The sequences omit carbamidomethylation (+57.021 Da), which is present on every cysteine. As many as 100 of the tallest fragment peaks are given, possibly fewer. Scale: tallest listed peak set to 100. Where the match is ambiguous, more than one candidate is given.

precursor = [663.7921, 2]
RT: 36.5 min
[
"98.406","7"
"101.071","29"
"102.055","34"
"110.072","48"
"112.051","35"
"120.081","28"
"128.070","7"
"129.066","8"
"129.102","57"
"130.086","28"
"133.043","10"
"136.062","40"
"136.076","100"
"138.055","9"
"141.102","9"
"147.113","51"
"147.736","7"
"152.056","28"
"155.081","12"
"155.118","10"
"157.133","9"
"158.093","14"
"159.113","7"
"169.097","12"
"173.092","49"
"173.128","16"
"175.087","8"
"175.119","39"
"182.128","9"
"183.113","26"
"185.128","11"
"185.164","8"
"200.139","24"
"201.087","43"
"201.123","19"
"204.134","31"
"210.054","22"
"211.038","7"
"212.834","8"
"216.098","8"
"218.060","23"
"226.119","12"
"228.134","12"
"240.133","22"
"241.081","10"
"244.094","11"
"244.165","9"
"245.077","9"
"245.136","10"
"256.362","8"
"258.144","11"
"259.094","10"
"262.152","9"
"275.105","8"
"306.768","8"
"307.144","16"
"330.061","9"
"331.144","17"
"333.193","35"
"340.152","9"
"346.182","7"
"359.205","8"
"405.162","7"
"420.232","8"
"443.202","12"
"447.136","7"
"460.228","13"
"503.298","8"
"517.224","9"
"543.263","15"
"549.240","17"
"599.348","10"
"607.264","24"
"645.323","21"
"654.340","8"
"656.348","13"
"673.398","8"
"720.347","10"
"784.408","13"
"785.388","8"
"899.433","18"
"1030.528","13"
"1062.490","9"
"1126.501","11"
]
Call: AEYDQIM[Oxidation]NGNR
Probability: 0.99
Mods: oxidation on M7
Calculated monoisotopic mass: 1325.5670 Da
Bonds covered: 6 of 10
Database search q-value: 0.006
Organism: Caenorhabditis elegans
Neutral mass: 1325.570 Da
Order not shown by the fragments: A1-E2, Y3-Q5, G9-N10
Marked peaks:
mz,ion
101.071,Imm-Q
102.055,Imm-E
136.076,Imm-Y
158.093,y1-NH3
173.092,a2
175.119,y1
201.087,b2
346.182,y3
443.202,y4-NH3
460.228,y4
543.263,y5-CH4SO
607.264,y5
656.348,y6-CH4SO
720.347,y6
784.408,y7-CH4SO
899.433,y8-CH4SO
1126.501,y9

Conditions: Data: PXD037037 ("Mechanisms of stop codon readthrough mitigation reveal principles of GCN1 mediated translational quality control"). The study's record names Caenorhabditis elegans and Homo sapiens. Protease used: trypsin. Fragmentation by HCD; spectra measured on Q Exactive HF.